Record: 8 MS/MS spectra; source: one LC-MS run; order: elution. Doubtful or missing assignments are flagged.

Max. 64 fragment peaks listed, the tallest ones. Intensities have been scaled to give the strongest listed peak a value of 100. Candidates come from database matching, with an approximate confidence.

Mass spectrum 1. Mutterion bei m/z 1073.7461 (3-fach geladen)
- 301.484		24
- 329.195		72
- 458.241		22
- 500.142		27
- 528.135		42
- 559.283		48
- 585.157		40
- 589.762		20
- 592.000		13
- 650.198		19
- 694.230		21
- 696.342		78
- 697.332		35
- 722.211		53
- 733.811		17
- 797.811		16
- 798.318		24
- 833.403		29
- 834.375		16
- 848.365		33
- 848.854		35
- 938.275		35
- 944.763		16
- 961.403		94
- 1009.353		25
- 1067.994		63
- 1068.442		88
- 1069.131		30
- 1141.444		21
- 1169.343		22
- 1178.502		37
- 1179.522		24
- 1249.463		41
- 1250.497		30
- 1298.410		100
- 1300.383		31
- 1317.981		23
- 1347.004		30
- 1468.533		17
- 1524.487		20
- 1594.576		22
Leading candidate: C[Pyro-carbamidomethyl]SC[Carbamidomethyl]HGHSEAC[Carbamidomethyl]EPETGAC[Carbamidomethyl]QGC[Carbamidomethyl]QHHTEGPR (0.70)
Interpreted peaks:
- 301.484		24 unassigned
- 329.195		72 y3
- 458.241		22 y4
- 500.142		27 a4
- 528.135		42 b4
- 559.283		48 y5
- 585.157		40 b5
- 589.762		20 y10^2+
- 592.000		13 unassigned
- 650.198		19 unassigned
- 694.230		21 unassigned
- 696.342		78 y6
- 697.332		35 unassigned
- 722.211		53 b6
- 733.811		17 y12^2+
- 797.811		16 unassigned
- 798.318		24 unassigned
- 833.403		29 y7
- 834.375		16 unassigned
- 848.365		33 y15^2+
- 848.854		35 unassigned
- 938.275		35 b8
- 944.763		16 unassigned
- 961.403		94 y17^2+
- 1009.353		25 unassigned
- 1067.994		63 unassigned
- 1068.442		88 unassigned
- 1069.131		30 unassigned
- 1141.444		21 y20^2+
- 1169.343		22 b10
- 1178.502		37 y10
- 1179.522		24 unassigned
- 1249.463		41 unassigned
- 1250.497		30 unassigned
- 1298.410		100 b11
- 1300.383		31 unassigned
- 1317.981		23 unassigned
- 1347.004		30 unassigned
- 1468.533		17 unassigned
- 1524.487		20 b13
- 1594.576		22 unassigned

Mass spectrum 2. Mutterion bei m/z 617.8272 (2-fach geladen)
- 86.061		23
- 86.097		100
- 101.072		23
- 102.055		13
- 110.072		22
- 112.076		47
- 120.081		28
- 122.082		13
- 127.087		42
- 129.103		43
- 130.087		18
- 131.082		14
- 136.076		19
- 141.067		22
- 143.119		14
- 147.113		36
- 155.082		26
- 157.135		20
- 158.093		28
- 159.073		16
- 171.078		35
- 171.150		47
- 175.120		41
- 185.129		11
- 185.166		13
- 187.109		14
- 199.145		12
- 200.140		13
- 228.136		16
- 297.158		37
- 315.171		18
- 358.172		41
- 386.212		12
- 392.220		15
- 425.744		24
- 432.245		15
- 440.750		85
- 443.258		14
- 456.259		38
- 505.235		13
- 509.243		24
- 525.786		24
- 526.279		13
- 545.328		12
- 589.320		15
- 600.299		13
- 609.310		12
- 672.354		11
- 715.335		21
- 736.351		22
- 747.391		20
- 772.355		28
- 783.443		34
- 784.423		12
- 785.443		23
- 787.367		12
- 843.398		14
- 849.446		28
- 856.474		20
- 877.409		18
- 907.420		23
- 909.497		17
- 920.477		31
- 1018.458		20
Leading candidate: GTK[Formyl]ALM[Oxidation]DEVVK (0.90)
Calculated monoisotopic mass: 1233.6275 Da | Mass error: +10.0 ppm | Cleavages seen: 5 of 10 | Protein: Phosphoglycerate kinase 1 (PGK1, P00558) | Protein positions: 351-361 | Order not shown by the fragments: G1-K3, D7-V10
Interpreted peaks:
- 86.061		23 unassigned
- 86.097		100 immonium L/I
- 101.072		23 unassigned
- 102.055		13 immonium E
- 110.072		22 unassigned
- 112.076		47 unassigned
- 120.081		28 unassigned
- 122.082		13 unassigned
- 127.087		42 unassigned
- 129.103		43 y1-H2O
- 130.087		18 y1-NH3
- 131.082		14 a2
- 136.076		19 unassigned
- 141.067		22 b2-H2O
- 143.119		14 unassigned
- 147.113		36 y1
- 155.082		26 unassigned
- 157.135		20 unassigned
- 158.093		28 unassigned
- 159.073		16 unassigned
- 171.078		35 unassigned
- 171.150		47 unassigned
- 175.120		41 unassigned
- 185.129		11 unassigned
- 185.166		13 unassigned
- 187.109		14 unassigned
- 199.145		12 unassigned
- 200.140		13 unassigned
- 228.136		16 unassigned
- 297.158		37 b3-H2O
- 315.171		18 b3
- 358.172		41 unassigned
- 386.212		12 unassigned
- 392.220		15 unassigned
- 425.744		24 unassigned
- 432.245		15 unassigned
- 440.750		85 unassigned
- 443.258		14 unassigned
- 456.259		38 unassigned
- 505.235		13 unassigned
- 509.243		24 unassigned
- 525.786		24 unassigned
- 526.279		13 unassigned
- 545.328		12 unassigned
- 589.320		15 y5
- 600.299		13 unassigned
- 609.310		12 precursor-NH3^2+
- 672.354		11 y6-CH4SO
- 715.335		21 unassigned
- 736.351		22 y6
- 747.391		20 unassigned
- 772.355		28 unassigned
- 783.443		34 unassigned
- 784.423		12 unassigned
- 785.443		23 y7-CH4SO
- 787.367		12 unassigned
- 843.398		14 unassigned
- 849.446		28 y7
- 856.474		20 y8-CH4SO
- 877.409		18 unassigned
- 907.420		23 unassigned
- 909.497		17 unassigned
- 920.477		31 y8
- 1018.458		20 unassigned

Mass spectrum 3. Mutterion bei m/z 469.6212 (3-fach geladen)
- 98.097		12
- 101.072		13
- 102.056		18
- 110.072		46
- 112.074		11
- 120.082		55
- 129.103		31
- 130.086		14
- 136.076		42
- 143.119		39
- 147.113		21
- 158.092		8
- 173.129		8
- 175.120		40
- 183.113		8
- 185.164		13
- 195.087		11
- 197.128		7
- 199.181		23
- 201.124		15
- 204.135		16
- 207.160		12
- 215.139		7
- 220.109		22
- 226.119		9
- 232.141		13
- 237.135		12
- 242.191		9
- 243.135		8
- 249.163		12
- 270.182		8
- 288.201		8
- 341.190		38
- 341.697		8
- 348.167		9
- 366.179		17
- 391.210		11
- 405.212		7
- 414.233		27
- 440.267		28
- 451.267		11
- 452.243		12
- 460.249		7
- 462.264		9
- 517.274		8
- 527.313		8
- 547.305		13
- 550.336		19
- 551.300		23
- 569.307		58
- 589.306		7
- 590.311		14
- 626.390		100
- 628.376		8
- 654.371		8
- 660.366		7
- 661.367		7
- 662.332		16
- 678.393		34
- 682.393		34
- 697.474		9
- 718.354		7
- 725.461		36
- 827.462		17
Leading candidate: VK[Methyl]VLGDVIEVHGK (0.80) / VKVLGD[Methyl]VIEVHGK (0.05)
Protein: Alpha-crystallin B chain (CRYAB, P02511) | Protein positions: 91-103
Interpreted peaks (best match):
- 98.097		12 unassigned
- 101.072		13 unassigned
- 102.056		18 immonium E
- 110.072		46 immonium H
- 112.074		11 unassigned
- 120.082		55 unassigned
- 129.103		31 y1-H2O
- 130.086		14 y1-NH3
- 136.076		42 unassigned
- 143.119		39 unassigned
- 147.113		21 y1
- 158.092		8 unassigned
- 173.129		8 unassigned
- 175.120		40 unassigned
- 183.113		8 unassigned
- 185.164		13 unassigned
- 195.087		11 unassigned
- 197.128		7 unassigned
- 199.181		23 unassigned
- 201.124		15 unassigned
- 204.135		16 y2
- 207.160		12 unassigned
- 215.139		7 unassigned
- 220.109		22 unassigned
- 226.119		9 unassigned
- 232.141		13 unassigned
- 237.135		12 unassigned
- 242.191		9 b2
- 243.135		8 unassigned
- 249.163		12 unassigned
- 270.182		8 VLG internal
- 288.201		8 unassigned
- 341.190		38 y3
- 341.697		8 y6^2+
- 348.167		9 EVH-H2O internal
- 366.179		17 EVH internal
- 391.210		11 unassigned
- 405.212		7 unassigned
- 414.233		27 unassigned
- 440.267		28 y4
- 451.267		11 unassigned
- 452.243		12 unassigned
- 460.249		7 unassigned
- 462.264		9 unassigned
- 517.274		8 unassigned
- 527.313		8 unassigned
- 547.305		13 unassigned
- 550.336		19 unassigned
- 551.300		23 y5-H2O
- 569.307		58 y5
- 589.306		7 unassigned
- 590.311		14 unassigned
- 626.390		100 b6
- 628.376		8 unassigned
- 654.371		8 unassigned
- 660.366		7 unassigned
- 661.367		7 unassigned
- 662.332		16 unassigned
- 678.393		34 unassigned
- 682.393		34 y6
- 697.474		9 unassigned
- 718.354		7 unassigned
- 725.461		36 b7
- 827.462		17 unassigned

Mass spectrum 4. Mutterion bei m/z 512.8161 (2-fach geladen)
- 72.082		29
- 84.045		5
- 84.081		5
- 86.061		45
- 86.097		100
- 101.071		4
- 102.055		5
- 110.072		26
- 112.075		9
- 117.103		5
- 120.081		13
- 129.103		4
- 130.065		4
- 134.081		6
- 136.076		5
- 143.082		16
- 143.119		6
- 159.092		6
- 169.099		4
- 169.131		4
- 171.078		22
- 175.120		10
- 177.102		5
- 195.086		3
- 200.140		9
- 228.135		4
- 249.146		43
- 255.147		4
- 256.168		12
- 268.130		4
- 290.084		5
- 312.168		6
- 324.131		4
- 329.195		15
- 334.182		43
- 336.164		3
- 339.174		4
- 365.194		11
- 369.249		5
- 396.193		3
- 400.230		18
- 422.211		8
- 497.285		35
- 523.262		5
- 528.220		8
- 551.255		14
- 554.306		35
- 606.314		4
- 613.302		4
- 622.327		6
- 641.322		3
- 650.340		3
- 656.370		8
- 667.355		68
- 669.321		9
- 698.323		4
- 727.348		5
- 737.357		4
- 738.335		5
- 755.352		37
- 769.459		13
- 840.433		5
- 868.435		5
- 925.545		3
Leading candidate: VK[Formyl]IVEVGPR (0.40) / [Formyl]-VKIVEVGPR (0.15)
Interpreted peaks (best match):
- 72.082		29 immonium V
- 84.045		5 immonium E-H2O
- 84.081		5 unassigned
- 86.061		45 unassigned
- 86.097		100 immonium L/I
- 101.071		4 unassigned
- 102.055		5 immonium E
- 110.072		26 unassigned
- 112.075		9 unassigned
- 117.103		5 unassigned
- 120.081		13 unassigned
- 129.103		4 unassigned
- 130.065		4 unassigned
- 134.081		6 unassigned
- 136.076		5 unassigned
- 143.082		16 unassigned
- 143.119		6 unassigned
- 159.092		6 unassigned
- 169.099		4 unassigned
- 169.131		4 unassigned
- 171.078		22 unassigned
- 175.120		10 y1
- 177.102		5 unassigned
- 195.086		3 unassigned
- 200.140		9 unassigned
- 228.135		4 unassigned
- 249.146		43 unassigned
- 255.147		4 y2-NH3
- 256.168		12 b2
- 268.130		4 unassigned
- 290.084		5 unassigned
- 312.168		6 y3-NH3
- 324.131		4 unassigned
- 329.195		15 y3
- 334.182		43 unassigned
- 336.164		3 unassigned
- 339.174		4 unassigned
- 365.194		11 unassigned
- 369.249		5 b3
- 396.193		3 unassigned
- 400.230		18 unassigned
- 422.211		8 unassigned
- 497.285		35 unassigned
- 523.262		5 unassigned
- 528.220		8 unassigned
- 551.255		14 unassigned
- 554.306		35 unassigned
- 606.314		4 unassigned
- 613.302		4 unassigned
- 622.327		6 unassigned
- 641.322		3 unassigned
- 650.340		3 unassigned
- 656.370		8 y6
- 667.355		68 unassigned
- 669.321		9 unassigned
- 698.323		4 unassigned
- 727.348		5 unassigned
- 737.357		4 unassigned
- 738.335		5 unassigned
- 755.352		37 unassigned
- 769.459		13 y7
- 840.433		5 unassigned
- 868.435		5 unassigned
- 925.545		3 y8

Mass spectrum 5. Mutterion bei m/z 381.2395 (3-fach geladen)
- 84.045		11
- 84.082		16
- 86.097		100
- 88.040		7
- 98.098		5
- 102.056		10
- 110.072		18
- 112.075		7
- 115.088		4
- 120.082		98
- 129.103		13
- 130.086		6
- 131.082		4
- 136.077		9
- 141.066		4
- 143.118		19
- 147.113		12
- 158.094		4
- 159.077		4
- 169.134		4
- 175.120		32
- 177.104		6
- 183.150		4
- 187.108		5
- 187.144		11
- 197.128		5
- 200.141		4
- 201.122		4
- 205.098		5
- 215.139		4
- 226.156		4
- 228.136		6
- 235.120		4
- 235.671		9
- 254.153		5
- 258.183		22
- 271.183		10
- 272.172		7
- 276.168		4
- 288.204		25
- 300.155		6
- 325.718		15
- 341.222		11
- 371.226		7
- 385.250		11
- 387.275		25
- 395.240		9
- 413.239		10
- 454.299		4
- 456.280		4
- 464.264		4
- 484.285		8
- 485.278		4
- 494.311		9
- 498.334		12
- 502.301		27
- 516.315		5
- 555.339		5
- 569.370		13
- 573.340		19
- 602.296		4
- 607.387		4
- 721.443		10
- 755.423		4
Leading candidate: LK[Methyl]GLEAEVLR (0.65) / LKGLE[Methyl]AEVLR (0.20)
Protein: Myosin-14 (MYH14, Q7Z406) | Protein positions: 1699-1708
Interpreted peaks (best match):
- 84.045		11 immonium E-H2O
- 84.082		16 unassigned
- 86.097		100 immonium L/I
- 88.040		7 unassigned
- 98.098		5 unassigned
- 102.056		10 immonium E
- 110.072		18 unassigned
- 112.075		7 unassigned
- 115.088		4 unassigned
- 120.082		98 unassigned
- 129.103		13 unassigned
- 130.086		6 unassigned
- 131.082		4 unassigned
- 136.077		9 unassigned
- 141.066		4 unassigned
- 143.118		19 unassigned
- 147.113		12 unassigned
- 158.094		4 y1-NH3
- 159.077		4 unassigned
- 169.134		4 unassigned
- 175.120		32 y1
- 177.104		6 unassigned
- 183.150		4 unassigned
- 187.108		5 unassigned
- 187.144		11 unassigned
- 197.128		5 unassigned
- 200.141		4 unassigned
- 201.122		4 unassigned
- 205.098		5 unassigned
- 215.139		4 unassigned
- 226.156		4 unassigned
- 228.136		6 unassigned
- 235.120		4 unassigned
- 235.671		9 unassigned
- 254.153		5 unassigned
- 258.183		22 unassigned
- 271.183		10 unassigned
- 272.172		7 unassigned
- 276.168		4 unassigned
- 288.204		25 y2
- 300.155		6 GLE internal
- 325.718		15 unassigned
- 341.222		11 unassigned
- 371.226		7 unassigned
- 385.250		11 unassigned
- 387.275		25 y3
- 395.240		9 unassigned
- 413.239		10 AEVL internal
- 454.299		4 unassigned
- 456.280		4 unassigned
- 464.264		4 unassigned
- 484.285		8 unassigned
- 485.278		4 unassigned
- 494.311		9 unassigned
- 498.334		12 unassigned
- 502.301		27 unassigned
- 516.315		5 y4
- 555.339		5 b5
- 569.370		13 unassigned
- 573.340		19 unassigned
- 602.296		4 unassigned
- 607.387		4 unassigned
- 721.443		10 unassigned
- 755.423		4 b7

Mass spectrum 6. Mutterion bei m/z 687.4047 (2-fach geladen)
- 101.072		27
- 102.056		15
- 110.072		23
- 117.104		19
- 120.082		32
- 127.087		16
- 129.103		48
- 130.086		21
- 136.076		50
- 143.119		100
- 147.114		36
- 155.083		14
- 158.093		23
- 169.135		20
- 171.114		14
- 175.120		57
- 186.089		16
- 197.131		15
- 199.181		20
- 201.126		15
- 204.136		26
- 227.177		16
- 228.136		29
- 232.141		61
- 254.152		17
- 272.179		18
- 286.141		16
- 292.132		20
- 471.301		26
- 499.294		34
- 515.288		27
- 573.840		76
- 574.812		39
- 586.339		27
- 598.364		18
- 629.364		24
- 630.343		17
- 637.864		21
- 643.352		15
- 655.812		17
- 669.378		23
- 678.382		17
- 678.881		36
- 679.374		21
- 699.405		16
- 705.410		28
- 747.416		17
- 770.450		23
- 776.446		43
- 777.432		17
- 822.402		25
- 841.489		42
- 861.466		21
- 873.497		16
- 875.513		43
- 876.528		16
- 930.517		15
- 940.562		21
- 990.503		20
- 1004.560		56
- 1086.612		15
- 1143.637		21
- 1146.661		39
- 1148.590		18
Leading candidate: VQK[Methyl]EVAGFVLNR (0.90)
Calculated monoisotopic mass: 1372.7827 Da | Mass error: +8.8 ppm | Cleavages seen: 8 of 11 | Protein: Lambda-crystallin homolog (CRYL1, Q9Y2S2) | Protein positions: 186-197 | Order not shown by the fragments: G7-F8, V9-N11
Interpreted peaks:
- 101.072		27 immonium Q
- 102.056		15 immonium E
- 110.072		23 unassigned
- 117.104		19 unassigned
- 120.082		32 immonium F
- 127.087		16 unassigned
- 129.103		48 unassigned
- 130.086		21 unassigned
- 136.076		50 unassigned
- 143.119		100 unassigned
- 147.114		36 unassigned
- 155.083		14 unassigned
- 158.093		23 y1-NH3
- 169.135		20 unassigned
- 171.114		14 unassigned
- 175.120		57 y1
- 186.089		16 unassigned
- 197.131		15 unassigned
- 199.181		20 unassigned
- 201.126		15 unassigned
- 204.136		26 unassigned
- 227.177		16 unassigned
- 228.136		29 b2
- 232.141		61 unassigned
- 254.152		17 unassigned
- 272.179		18 unassigned
- 286.141		16 unassigned
- 292.132		20 unassigned
- 471.301		26 unassigned
- 499.294		34 b4
- 515.288		27 unassigned
- 573.840		76 y10^2+
- 574.812		39 unassigned
- 586.339		27 unassigned
- 598.364		18 b5
- 629.364		24 y11-NH3^2+
- 630.343		17 unassigned
- 637.864		21 y11^2+
- 643.352		15 unassigned
- 655.812		17 unassigned
- 669.378		23 unassigned
- 678.382		17 unassigned
- 678.881		36 precursor-NH3^2+
- 679.374		21 unassigned
- 699.405		16 unassigned
- 705.410		28 y6
- 747.416		17 unassigned
- 770.450		23 unassigned
- 776.446		43 y7
- 777.432		17 unassigned
- 822.402		25 unassigned
- 841.489		42 unassigned
- 861.466		21 unassigned
- 873.497		16 b8
- 875.513		43 y8
- 876.528		16 unassigned
- 930.517		15 unassigned
- 940.562		21 unassigned
- 990.503		20 unassigned
- 1004.560		56 y9
- 1086.612		15 unassigned
- 1143.637		21 unassigned
- 1146.661		39 y10
- 1148.590		18 unassigned

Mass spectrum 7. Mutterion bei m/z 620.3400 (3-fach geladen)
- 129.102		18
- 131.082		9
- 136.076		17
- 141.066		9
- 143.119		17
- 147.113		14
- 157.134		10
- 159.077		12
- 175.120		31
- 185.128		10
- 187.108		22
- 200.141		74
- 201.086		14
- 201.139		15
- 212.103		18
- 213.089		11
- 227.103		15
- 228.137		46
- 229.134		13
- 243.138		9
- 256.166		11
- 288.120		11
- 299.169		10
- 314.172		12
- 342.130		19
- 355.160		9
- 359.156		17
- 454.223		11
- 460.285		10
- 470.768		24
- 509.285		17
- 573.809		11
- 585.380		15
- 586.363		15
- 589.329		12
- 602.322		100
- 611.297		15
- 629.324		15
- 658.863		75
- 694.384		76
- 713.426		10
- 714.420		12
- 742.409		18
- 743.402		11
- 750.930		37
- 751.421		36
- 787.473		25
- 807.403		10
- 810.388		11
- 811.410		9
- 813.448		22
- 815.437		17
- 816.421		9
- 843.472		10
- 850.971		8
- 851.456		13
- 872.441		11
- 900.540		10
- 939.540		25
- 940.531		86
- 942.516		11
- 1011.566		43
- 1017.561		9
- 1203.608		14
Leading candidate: ASAELALGENSEVLK[Dimethyl]SGR (0.80)
Interpreted peaks:
- 129.102		18 unassigned
- 131.082		9 a2
- 136.076		17 unassigned
- 141.066		9 b2-H2O
- 143.119		17 unassigned
- 147.113		14 unassigned
- 157.134		10 unassigned
- 159.077		12 b2
- 175.120		31 y1
- 185.128		10 unassigned
- 187.108		22 unassigned
- 200.141		74 unassigned
- 201.086		14 unassigned
- 201.139		15 unassigned
- 212.103		18 b3-H2O
- 213.089		11 unassigned
- 227.103		15 unassigned
- 228.137		46 unassigned
- 229.134		13 unassigned
- 243.138		9 unassigned
- 256.166		11 unassigned
- 288.120		11 SAE internal
- 299.169		10 unassigned
- 314.172		12 AEL internal
- 342.130		19 unassigned
- 355.160		9 unassigned
- 359.156		17 b4
- 454.223		11 b5-H2O
- 460.285		10 unassigned
- 470.768		24 unassigned
- 509.285		17 y9^2+
- 573.809		11 y10^2+
- 585.380		15 unassigned
- 586.363		15 unassigned
- 589.329		12 unassigned
- 602.322		100 y11^2+
- 611.297		15 unassigned
- 629.324		15 unassigned
- 658.863		75 y12^2+
- 694.384		76 y13^2+
- 713.426		10 unassigned
- 714.420		12 unassigned
- 742.409		18 y14-NH3^2+
- 743.402		11 unassigned
- 750.930		37 y14^2+
- 751.421		36 unassigned
- 787.473		25 unassigned
- 807.403		10 unassigned
- 810.388		11 unassigned
- 811.410		9 unassigned
- 813.448		22 unassigned
- 815.437		17 y15^2+
- 816.421		9 unassigned
- 843.472		10 unassigned
- 850.971		8 y16^2+
- 851.456		13 unassigned
- 872.441		11 unassigned
- 900.540		10 unassigned
- 939.540		25 unassigned
- 940.531		86 unassigned
- 942.516		11 unassigned
- 1011.566		43 unassigned
- 1017.561		9 y9
- 1203.608		14 unassigned

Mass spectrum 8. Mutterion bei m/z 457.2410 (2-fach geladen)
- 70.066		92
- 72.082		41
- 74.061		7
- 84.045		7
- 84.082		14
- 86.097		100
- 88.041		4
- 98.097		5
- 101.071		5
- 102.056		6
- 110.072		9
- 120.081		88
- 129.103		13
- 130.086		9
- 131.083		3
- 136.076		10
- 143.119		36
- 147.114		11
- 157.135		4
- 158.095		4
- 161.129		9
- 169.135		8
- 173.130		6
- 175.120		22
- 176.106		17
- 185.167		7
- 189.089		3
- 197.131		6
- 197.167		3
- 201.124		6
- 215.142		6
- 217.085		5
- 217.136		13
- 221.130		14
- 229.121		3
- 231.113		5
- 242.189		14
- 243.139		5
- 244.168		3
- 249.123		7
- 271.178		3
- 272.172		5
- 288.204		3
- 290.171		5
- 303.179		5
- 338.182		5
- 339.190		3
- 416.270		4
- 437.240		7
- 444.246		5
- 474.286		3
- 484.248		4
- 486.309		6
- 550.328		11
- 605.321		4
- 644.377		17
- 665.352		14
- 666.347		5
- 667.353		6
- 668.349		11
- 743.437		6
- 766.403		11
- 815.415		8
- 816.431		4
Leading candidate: FTDLFE[Methyl]K (0.75)
Interpreted peaks:
- 70.066		92 unassigned
- 72.082		41 unassigned
- 74.061		7 immonium T
- 84.045		7 unassigned
- 84.082		14 immonium K-NH3
- 86.097		100 immonium L/I
- 88.041		4 immonium D
- 98.097		5 unassigned
- 101.071		5 unassigned
- 102.056		6 unassigned
- 110.072		9 unassigned
- 120.081		88 immonium F
- 129.103		13 y1-H2O
- 130.086		9 y1-NH3
- 131.083		3 unassigned
- 136.076		10 unassigned
- 143.119		36 unassigned
- 147.114		11 y1
- 157.135		4 unassigned
- 158.095		4 unassigned
- 161.129		9 unassigned
- 169.135		8 unassigned
- 173.130		6 unassigned
- 175.120		22 unassigned
- 176.106		17 unassigned
- 185.167		7 unassigned
- 189.089		3 unassigned
- 197.131		6 unassigned
- 197.167		3 unassigned
- 201.124		6 unassigned
- 215.142		6 unassigned
- 217.085		5 unassigned
- 217.136		13 unassigned
- 221.130		14 a2
- 229.121		3 unassigned
- 231.113		5 b2-H2O
- 242.189		14 unassigned
- 243.139		5 unassigned
- 244.168		3 unassigned
- 249.123		7 b2
- 271.178		3 unassigned
- 272.172		5 unassigned
- 288.204		3 unassigned
- 290.171		5 y2
- 303.179		5 unassigned
- 338.182		5 unassigned
- 339.190		3 unassigned
- 416.270		4 unassigned
- 437.240		7 y3
- 444.246		5 unassigned
- 474.286		3 unassigned
- 484.248		4 unassigned
- 486.309		6 unassigned
- 550.328		11 y4
- 605.321		4 unassigned
- 644.377		17 unassigned
- 665.352		14 y5
- 666.347		5 unassigned
- 667.353		6 unassigned
- 668.349		11 unassigned
- 743.437		6 unassigned
- 766.403		11 y6
- 815.415		8 unassigned
- 816.431		4 unassigned

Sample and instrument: Sample origin: Homo sapiens. The sample: material: kidney biopsy, formalin-fixed paraffin-embedded; clinical group: focal segmental glomerulosclerosis (children). Protease used: trypsin. Instrument: Q Exactive HF, HCD.